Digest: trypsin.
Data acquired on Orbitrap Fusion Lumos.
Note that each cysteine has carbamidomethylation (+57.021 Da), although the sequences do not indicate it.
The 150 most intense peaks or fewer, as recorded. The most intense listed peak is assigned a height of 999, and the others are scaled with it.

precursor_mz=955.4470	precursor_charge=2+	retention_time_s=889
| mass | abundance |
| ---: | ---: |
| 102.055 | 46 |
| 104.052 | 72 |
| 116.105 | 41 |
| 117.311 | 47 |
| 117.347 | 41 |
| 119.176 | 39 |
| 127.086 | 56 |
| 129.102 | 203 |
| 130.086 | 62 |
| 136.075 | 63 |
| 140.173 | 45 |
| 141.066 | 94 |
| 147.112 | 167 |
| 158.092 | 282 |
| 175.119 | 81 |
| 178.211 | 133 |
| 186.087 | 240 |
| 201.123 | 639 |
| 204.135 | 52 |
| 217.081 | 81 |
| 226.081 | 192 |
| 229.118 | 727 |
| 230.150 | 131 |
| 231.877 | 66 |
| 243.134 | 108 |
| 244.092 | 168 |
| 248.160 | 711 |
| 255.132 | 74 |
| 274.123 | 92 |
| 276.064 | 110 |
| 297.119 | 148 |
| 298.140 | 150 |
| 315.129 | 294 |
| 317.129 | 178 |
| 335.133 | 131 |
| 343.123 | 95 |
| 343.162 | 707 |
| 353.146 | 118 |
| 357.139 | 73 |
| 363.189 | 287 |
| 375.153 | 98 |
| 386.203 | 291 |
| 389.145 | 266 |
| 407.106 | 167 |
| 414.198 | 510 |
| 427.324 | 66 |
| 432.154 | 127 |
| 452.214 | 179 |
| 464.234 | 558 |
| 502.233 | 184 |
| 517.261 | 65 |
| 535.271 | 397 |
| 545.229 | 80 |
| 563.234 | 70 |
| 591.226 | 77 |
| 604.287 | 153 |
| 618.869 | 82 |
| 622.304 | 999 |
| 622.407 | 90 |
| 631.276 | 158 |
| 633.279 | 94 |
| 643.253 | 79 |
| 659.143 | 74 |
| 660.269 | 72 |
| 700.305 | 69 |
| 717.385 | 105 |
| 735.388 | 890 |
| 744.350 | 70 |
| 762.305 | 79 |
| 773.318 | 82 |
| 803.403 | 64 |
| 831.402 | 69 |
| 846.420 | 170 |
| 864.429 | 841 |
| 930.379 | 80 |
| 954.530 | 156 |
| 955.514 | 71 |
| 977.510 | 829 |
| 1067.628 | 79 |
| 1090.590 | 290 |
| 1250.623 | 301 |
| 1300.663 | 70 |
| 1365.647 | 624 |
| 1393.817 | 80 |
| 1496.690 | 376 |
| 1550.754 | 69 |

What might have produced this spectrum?
VENAMDCLLELSATDTK
Est. probability: 0.99

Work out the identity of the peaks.
147.112 y1 | 248.160 y2 | 363.189 y3 | 464.234 y4 | 535.271 y5 | 622.304 y6 | 735.388 y7 | 864.429 y8 | 977.510 y9 | 1090.590 y10 | 1250.623 y11 | 1365.647 y12 | 1496.690 y13 | 229.118 b2 | 343.162 b3 | 414.198 b4 | 545.229 b5 | 660.269 b6 | 129.102 y1-H2O | 130.086 y1-NH3 | 230.150 y2-H2O | 517.261 y5-H2O | 604.287 y6-H2O | 717.385 y7-H2O | 846.420 y8-H2O | 201.123 a2 | 386.203 a4 | 158.092 internal NA-CO | 186.087 internal NA | 217.081 internal TD | 226.081 internal EN-H2O | 243.134 internal LE | 244.092 internal EN | 274.123 internal CL | 276.064 internal DC | 297.119 internal ENA-H2O | 315.129 internal ENA | 317.129 internal NAM | 389.145 internal DCL | 407.106 internal MDC | 432.154 internal NAMD | 502.233 internal DCLL | 102.055 imm(E) | 104.052 imm(M)